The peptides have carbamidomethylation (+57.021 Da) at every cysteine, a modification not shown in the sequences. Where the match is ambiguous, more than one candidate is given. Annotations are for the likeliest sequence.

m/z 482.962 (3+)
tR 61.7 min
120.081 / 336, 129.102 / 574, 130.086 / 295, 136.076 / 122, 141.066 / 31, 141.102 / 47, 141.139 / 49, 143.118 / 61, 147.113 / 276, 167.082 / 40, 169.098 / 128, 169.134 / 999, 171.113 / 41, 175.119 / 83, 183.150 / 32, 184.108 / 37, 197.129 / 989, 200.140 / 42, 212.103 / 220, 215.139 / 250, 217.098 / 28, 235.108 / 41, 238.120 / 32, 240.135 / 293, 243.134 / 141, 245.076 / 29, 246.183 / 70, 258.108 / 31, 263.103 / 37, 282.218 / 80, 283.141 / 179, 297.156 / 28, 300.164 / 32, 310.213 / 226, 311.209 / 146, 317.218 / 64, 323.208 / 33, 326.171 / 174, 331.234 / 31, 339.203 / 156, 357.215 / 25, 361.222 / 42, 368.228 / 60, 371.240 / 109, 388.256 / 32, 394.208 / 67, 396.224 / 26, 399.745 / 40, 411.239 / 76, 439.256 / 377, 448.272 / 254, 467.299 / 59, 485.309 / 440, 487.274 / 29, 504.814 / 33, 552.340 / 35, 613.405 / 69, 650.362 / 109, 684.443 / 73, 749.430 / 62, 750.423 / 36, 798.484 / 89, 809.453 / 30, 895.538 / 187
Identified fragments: y1 +K 147.113 | y2 +V 246.183 | y3 +A 317.218 | y4 +A 388.256 | y5 +P 485.309 | y6 +K 613.405 | y7 +A 684.443 | y8 +N 798.484 | y8^2+ 399.745 | y9 +P 895.538 | y9^2+ 448.272 | y10^2+ +L 504.814 | b2 +[Delta:H(2)C(2)]-LG 197.129 | b3 +I 310.213 | b4 +E 439.256 | b5 +L 552.340 | y1-18 129.102 | y1-17 130.086 | a2 169.134 | a3 282.218 | int. PA-28 141.102 | int. GI-28 143.118 | int. PA 169.098 | int. GI 171.113 | int. PN-28 184.108 | int. AK 200.140 | int. PN 212.103 | int. IE-28 215.139 | int. PAA 240.135 | int. IE 243.134 | int. PNA 283.141 | int. PAAV 339.203 | int. AKPA 368.228 | int. LPNA 396.224 | int. PNAK 411.239
Peptide: [Delta:H(2)C(2)]-LGIELPNAKPAAVK (0.90)
Modifications: an acetaldehyde adduct on the N-terminus
Intensity explained: 79%
Backbone bonds with an ion: 12 of 13
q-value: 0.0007
Species: Treponema denticola
Neutral mass: 1445.864 Da
Residues the ladder does not order: L1-G2

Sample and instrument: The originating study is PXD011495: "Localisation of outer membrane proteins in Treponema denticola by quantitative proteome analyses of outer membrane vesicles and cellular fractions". Source organism: Treponema denticola ATCC 35405. Sample details: strain: ATCC 35405. The proteins underwent trypsin digestion. How were the spectra acquired? On Q Exactive, using HCD.